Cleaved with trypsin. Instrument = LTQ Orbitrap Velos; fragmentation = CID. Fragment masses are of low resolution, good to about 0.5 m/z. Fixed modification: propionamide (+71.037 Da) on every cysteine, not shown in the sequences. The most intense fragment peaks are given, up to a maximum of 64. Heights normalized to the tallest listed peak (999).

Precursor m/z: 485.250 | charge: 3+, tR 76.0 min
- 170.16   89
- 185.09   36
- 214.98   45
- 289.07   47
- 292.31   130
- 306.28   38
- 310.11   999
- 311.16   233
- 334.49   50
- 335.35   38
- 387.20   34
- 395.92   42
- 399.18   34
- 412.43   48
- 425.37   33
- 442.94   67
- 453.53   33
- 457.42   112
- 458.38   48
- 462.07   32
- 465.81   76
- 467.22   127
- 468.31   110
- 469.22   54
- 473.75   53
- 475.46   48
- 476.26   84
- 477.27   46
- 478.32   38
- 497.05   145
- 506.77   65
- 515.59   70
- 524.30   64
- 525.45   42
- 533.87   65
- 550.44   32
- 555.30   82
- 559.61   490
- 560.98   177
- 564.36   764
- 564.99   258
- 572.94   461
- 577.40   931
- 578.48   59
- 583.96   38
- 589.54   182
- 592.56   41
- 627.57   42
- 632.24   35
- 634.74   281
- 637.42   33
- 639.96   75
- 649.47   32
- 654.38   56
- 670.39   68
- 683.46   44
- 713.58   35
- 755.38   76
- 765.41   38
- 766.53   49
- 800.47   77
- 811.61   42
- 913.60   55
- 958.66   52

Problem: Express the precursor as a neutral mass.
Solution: Take the m/z, subtract 1.00728, multiply what remains by 3, and you get 1452.728 Da.

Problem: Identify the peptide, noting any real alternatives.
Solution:
#1 WFKPEELVDYK - firm, 99%

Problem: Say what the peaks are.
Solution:
310.11: y2
524.30: y4
637.42: y5
766.53: y6
497.05: y8 2+
560.98: y9 2+
634.74: y10 2+
465.81: b7 2+
572.94: b9 2+
654.38: b10 2+
292.31: y2-H2O